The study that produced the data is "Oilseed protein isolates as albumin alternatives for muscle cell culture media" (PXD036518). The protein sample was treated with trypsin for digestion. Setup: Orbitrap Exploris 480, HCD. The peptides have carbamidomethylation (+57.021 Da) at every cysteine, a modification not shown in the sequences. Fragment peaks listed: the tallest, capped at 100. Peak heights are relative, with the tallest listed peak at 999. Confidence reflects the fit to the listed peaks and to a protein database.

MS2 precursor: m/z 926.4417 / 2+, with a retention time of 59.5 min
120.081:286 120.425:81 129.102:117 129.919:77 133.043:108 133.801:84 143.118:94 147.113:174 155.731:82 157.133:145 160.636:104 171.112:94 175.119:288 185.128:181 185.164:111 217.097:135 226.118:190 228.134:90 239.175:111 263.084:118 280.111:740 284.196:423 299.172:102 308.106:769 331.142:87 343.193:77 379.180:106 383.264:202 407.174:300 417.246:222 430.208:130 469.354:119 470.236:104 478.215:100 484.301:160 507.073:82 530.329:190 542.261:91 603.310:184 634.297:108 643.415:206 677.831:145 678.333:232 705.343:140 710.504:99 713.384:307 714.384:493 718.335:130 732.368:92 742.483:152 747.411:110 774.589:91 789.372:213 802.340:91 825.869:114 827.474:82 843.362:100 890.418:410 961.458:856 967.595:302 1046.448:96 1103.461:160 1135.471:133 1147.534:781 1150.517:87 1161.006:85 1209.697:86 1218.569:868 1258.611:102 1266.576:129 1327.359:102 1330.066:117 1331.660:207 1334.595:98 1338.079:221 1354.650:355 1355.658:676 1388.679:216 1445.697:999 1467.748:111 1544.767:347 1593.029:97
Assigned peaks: y(1) +R = 175.119 | y(3) +LE = 417.246 | y(5) +AD = 603.310 | y(6) +D = 718.335 | y(7) +A = 789.372 | y(8) +T = 890.418 | y(9) +A = 961.458 | y(10) +W = 1147.534 | y(11) +A = 1218.569 | y(12) +L = 1331.660 | y(13) +G = 1388.679 | y(14) +G = 1445.697 | y(15) +V = 1544.767 | b(2) +CF = 308.106 | b(3) +V = 407.174 | b(6) +GGL = 634.297 | b(7) +A = 705.343 | a(1) = 133.043 | a(2) = 280.111 | a(3) = 379.180 | int(GL-28) = 143.118 | int(LA-28) = 157.133 | int(GL) = 171.112 | int(LA) = 185.128 | int(GGL) = 228.134 | int(GGLA) = 299.172 | int(AWAT) = 430.208 | imm(F) = 120.081
Proposed sequence: CFVGGLAWATADADLER
Probability: 99%
Share of listed intensity explained: 52% | Bond coverage: 13 of 16 | Order taken from the database: C1-F2, A13-D14, L15-E16